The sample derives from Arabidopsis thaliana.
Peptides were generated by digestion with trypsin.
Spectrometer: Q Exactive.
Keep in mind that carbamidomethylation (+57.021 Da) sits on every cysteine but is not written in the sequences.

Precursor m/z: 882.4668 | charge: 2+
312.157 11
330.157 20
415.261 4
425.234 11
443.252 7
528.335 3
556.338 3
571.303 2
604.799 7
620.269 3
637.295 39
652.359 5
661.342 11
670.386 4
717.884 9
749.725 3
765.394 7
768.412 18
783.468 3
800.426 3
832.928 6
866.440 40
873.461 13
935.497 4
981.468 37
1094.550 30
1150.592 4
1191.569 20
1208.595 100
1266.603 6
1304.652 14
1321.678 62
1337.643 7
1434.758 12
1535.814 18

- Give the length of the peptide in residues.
  15 residues in total.

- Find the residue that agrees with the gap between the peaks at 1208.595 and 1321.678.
  The gap comes to 113.083. The residue that fits is leucine or isoleucine (L/I), residue mass 113.084.

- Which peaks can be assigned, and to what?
  y5 637.295, y6 765.394, y7 866.440, y8 981.468, y9 1094.550, y10 1208.595, y10^2 604.799, y11 1321.678, y11^2 661.342, y12 1434.758, y12^2 717.884, y13 1535.814, y13^2 768.412, y14^2 832.928, b4 443.252, b5 556.338, b6 670.386, b7 783.468, y5-NH3 620.269, y10-NH3 1191.569, y11-NH3 1304.652, b3-H2O 312.157, b4-H2O 425.234, b6-H2O 652.359, precursor-H2O^2 873.461

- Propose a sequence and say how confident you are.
  VETLLNLDTKPYSDR - very high, 99%

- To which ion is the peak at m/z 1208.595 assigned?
  m/z 1208.595 is assigned as y10, that is, the last 10 residues (NLDTKPYSDR), charge 1+.

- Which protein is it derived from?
  Glutamine synthetase, chloroplastic/mitochondrial (GLN2, Q43127), residues 62 to 76; the same sequence is also encoded elsewhere (other genes: 2).

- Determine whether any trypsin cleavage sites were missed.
  None were missed.

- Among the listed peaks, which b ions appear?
  b4, b5, b6 and b7.